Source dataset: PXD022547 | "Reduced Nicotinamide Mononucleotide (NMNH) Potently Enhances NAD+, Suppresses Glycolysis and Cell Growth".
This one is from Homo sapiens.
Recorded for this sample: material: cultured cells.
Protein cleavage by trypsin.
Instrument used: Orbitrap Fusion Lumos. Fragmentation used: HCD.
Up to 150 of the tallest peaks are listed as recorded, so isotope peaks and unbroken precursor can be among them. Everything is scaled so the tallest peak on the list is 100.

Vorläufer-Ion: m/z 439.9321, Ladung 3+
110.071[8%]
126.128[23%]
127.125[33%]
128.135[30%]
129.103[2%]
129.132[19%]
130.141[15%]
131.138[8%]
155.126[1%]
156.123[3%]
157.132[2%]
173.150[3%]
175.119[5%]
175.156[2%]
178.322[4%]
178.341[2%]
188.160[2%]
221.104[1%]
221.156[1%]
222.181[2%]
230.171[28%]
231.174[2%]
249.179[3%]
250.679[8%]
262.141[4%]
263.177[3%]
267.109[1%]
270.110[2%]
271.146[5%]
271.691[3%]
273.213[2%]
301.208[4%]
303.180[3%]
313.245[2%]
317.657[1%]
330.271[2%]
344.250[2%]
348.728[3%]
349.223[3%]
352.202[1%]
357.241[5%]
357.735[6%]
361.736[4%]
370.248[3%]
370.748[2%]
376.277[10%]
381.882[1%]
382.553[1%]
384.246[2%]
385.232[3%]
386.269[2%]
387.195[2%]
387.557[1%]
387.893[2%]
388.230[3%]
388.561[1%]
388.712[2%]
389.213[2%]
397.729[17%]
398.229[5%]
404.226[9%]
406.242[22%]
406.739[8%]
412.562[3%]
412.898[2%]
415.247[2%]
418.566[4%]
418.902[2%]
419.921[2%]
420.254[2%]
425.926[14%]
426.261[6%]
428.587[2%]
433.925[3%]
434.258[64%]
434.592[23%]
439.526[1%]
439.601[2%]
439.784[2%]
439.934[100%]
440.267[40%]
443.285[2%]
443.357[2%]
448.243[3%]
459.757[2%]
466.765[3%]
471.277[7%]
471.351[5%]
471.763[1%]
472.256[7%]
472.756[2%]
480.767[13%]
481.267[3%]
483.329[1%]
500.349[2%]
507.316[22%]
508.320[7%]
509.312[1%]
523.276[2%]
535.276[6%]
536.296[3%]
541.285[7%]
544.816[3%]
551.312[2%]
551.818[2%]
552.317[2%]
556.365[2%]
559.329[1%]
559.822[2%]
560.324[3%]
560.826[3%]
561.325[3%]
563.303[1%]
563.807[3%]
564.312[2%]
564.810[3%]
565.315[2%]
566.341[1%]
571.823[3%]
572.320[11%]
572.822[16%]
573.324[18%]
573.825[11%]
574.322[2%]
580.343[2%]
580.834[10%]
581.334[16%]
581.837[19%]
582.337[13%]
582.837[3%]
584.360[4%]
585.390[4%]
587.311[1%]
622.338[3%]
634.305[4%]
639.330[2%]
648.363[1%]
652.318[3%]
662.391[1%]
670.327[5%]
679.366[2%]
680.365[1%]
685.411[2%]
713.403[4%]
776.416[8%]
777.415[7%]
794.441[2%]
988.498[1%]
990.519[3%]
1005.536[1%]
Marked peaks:
y1: 376.277
y2: 507.316
y4: 679.366
y5: 776.416
y5^2: 388.712
y6^2: 466.765
b1: 386.269
b2^2: 271.691
b4^2: 348.728
b5^2: 406.242
b6^2: 471.763
b2-NH3^2: 263.177
b5-NH3^2: 397.729
prec-H2O^3: 433.925
prec-NH3^3: 434.258
prec^3: 439.934
int. PGD: 270.110
intact tag: 230.171
tag reporter: 126.128
tag reporter: 127.125
tag reporter: 128.135
tag reporter: 129.132
tag reporter: 130.141
tag reporter: 131.138
intact tag M+1: 231.174
b5-NH3^2 M+1: 398.229
b5^2 M+1: 406.739
prec-NH3^3 M+1: 434.592
prec^3 M+1: 440.267
y2 M+1: 508.320
y4 M+1: 680.365
y5 M+1: 777.415
Proposed peptide: (tmt)-RRPGDMK(tmt)
How sure: very high, 99%
Modified residues: a TMT 6/10/11-plex tag on the N-terminus and a TMT 6/10/11-plex tag on K7
Elemental formula: C50[13C]8H102N16[15N]2O14S
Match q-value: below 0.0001
From protein: Oxygen-dependent coproporphyrinogen-III oxidase, mitochondrial (CPOX, P36551)
Position in protein: 143-149
Species: Homo sapiens
Precursor neutral mass: 1316.774 Da